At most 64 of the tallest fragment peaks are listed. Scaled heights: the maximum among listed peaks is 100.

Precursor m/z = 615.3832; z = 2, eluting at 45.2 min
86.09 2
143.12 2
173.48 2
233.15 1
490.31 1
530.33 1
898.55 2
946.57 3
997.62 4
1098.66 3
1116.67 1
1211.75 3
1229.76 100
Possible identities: {"GLLSDRKKVTL": 0.98}
Mods: none
Formula: C54H100N16O16
Theoretical neutral mass: 1228.7503 Da
Precursor error: +1.2 ppm
Explained intensity: 94%
Backbone bonds with an ion: 5 of 10
Protein's organism: Homo sapiens
Measured neutral mass: 1228.752 Da
Residues the ladder does not order: G1-L2, S4-K8
Assignments:
86.09 2 Imm-L/I
143.12 2 a2
173.48 2 none
233.15 1 y2
490.31 1 b9-H2O^2+
530.33 1 y9^2+
898.55 2 b8
946.57 3 y8
997.62 4 b9
1098.66 3 b10
1116.67 1 none
1211.75 3 none
1229.76 100 precursor

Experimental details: organism=Homo sapiens. The sample: run type: fraction series; strain: SK-N-MC expressing HLA-A*02:01; material: cells; health: Ewing sarcoma; treatment: untreated; extract: HLA class I peptides (bb7.2 immunoprecipitation); fraction: 10. The experiment did not involve protease digestion of the sample. The data come from Orbitrap Fusion.